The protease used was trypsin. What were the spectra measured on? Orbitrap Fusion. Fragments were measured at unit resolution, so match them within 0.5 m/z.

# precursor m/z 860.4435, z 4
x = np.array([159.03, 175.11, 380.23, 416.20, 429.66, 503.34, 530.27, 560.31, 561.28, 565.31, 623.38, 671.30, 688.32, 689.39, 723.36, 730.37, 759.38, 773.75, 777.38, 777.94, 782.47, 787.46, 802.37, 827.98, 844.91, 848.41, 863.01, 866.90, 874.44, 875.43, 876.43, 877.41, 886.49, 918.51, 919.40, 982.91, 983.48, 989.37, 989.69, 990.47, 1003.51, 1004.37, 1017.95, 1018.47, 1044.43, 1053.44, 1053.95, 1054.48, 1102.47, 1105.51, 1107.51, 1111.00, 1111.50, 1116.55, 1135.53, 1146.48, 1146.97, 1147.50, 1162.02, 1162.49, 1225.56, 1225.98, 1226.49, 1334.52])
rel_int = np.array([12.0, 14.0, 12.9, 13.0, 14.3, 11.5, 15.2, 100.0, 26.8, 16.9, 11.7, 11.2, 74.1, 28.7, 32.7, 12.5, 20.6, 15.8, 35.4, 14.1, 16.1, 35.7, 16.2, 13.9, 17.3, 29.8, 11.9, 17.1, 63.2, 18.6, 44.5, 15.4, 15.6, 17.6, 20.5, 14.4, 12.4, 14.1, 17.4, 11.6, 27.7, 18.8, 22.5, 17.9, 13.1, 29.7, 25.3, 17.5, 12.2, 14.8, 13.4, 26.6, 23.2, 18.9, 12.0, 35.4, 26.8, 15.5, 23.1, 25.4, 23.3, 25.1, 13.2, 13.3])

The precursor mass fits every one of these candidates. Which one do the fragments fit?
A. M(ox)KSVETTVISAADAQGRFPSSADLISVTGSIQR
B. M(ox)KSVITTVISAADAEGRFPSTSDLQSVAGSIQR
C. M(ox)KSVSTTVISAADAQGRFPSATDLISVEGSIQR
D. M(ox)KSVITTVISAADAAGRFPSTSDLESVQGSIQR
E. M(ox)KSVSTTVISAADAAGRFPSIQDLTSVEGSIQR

D
How many b and y ions does each candidate match? 7 for A, 17 for B, 12 for C, 23 for D and 10 for E.

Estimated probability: 0.99
Ions assigned: 175.11: y1, 416.20: y3, 503.34: y4, 560.31: y5, 561.28: y5 iso1, 671.30: y6-NH3, 688.32: y6, 689.39: y6 iso1, 759.38: b7-H2O, 777.38: b7, 787.46: y7, 802.37: y15^2, 844.91: b17^2, 848.41: a8, 874.44: y8, 875.43: y8 iso1, 876.43: b8, 877.41: b8 iso1, 918.51: b18^2, 982.91: y18^2, 1003.51: y9, 1004.37: y9 iso1, 1017.95: y19^2, 1053.44: y20^2, 1111.00: y21^2, 1116.55: y10, 1146.48: y22^2, 1162.02: b23^2, 1225.56: y24^2